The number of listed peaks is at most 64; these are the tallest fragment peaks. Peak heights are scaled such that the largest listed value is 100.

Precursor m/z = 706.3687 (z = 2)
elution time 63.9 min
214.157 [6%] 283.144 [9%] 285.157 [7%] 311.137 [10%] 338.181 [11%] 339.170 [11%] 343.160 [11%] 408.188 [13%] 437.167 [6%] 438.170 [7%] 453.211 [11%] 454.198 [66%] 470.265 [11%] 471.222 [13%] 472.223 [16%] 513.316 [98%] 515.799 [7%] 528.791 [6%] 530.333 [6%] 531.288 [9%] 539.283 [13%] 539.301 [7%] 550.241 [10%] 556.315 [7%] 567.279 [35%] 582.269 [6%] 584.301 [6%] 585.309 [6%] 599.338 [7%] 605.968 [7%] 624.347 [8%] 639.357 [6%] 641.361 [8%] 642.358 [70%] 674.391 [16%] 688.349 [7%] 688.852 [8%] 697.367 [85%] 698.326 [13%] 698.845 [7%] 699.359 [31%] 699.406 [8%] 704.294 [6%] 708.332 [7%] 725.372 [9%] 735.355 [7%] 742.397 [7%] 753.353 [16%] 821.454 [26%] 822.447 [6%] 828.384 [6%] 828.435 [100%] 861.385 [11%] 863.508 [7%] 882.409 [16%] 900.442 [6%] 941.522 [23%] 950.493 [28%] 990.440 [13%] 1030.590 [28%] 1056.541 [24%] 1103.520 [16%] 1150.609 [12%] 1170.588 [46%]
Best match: QINDLWEPLQR (confidence 99%)
Precursor error: -1.9 ppm
Bond coverage: 6 of 10
Precursor neutral mass: 1410.723 Da
Order not fixed by the main ion series: Q1-I2, P8-R11
Interpreted peaks:
a2 214.16
b3-H2O 338.18
b3-NH3 339.17
internal-IND 343.16
b4-H2O 453.21
b4-NH3 454.20
b4 471.22
y4 513.32
b5-NH3 567.28
b5 584.30
y5-H2O 624.35
y5 642.36
precursor-H2O++ 697.37
b6-NH3 753.35
y6 828.44
b7-NH3 882.41
y7 941.52
y8 1056.54
y9 1170.59

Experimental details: Derived from Adineta vaga. Recorded for this sample: material: whole animal soluble protein extract. The protease used was trypsin. Data were collected on timsTOF Pro.